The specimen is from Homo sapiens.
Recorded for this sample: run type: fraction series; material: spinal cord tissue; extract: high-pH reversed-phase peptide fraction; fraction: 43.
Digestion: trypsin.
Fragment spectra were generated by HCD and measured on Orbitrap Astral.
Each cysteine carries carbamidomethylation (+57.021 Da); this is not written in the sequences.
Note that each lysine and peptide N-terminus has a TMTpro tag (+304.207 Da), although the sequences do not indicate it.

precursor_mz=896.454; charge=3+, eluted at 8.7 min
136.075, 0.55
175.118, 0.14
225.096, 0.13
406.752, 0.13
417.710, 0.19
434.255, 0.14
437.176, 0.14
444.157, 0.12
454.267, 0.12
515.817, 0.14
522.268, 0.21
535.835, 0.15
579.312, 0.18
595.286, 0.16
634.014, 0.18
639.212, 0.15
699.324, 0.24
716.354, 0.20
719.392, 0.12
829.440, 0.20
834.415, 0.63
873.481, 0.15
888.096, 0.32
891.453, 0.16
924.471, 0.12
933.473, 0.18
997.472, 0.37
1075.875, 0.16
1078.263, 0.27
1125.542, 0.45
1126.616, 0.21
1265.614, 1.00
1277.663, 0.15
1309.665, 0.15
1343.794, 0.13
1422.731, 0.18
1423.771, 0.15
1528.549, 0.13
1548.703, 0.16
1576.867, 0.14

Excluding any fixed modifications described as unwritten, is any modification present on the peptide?
The answer is no.

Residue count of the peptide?
It contains 21 residues.

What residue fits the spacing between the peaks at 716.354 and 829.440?
They sit 113.086 apart, and that matches leucine or isoleucine (L/I) (residue mass 113.084).

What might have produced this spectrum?
EVGEDYQIAIPDSHLPVSEER
Certainty: 99%

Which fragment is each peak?
175.118: y1; 716.354: y6; 829.440: y7; 1265.614: y11; 434.255: b1; 719.392: b4; 834.415: b5; 997.472: b6; 1125.542: b7; 1309.665: b9; 1422.731: b10; 699.324: y6-NH3; 225.096: internal SH; 437.176: internal PDSH; 136.075: imm(Y)